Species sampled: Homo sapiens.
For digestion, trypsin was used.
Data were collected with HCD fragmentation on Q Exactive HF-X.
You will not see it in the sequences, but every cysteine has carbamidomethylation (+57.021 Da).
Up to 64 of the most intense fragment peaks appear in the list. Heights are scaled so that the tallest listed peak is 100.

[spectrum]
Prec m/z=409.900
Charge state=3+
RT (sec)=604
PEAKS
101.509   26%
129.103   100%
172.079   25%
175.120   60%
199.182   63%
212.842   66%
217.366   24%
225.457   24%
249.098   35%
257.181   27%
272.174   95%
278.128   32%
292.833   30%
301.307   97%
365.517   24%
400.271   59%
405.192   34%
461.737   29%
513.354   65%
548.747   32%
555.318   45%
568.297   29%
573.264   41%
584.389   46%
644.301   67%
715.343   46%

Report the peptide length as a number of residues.
Residue count: 11.

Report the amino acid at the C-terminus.
That is arginine (R).

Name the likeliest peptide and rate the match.
REETGAALKPR
P(correct): 99%

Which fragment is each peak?
| m/z | ion |
|---|---|
| 272.174 | y2 |
| 644.301 | b6 |
| 513.354 | y4 |
| 175.120 | y1 |
| 400.271 | y3 |
| 584.389 | y5 |
| 715.343 | b7 |
| 573.264 | b5 |
| 278.128 | b5-H2O^2+ |
| 257.181 | y4^2+ |

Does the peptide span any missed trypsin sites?
1, after R1.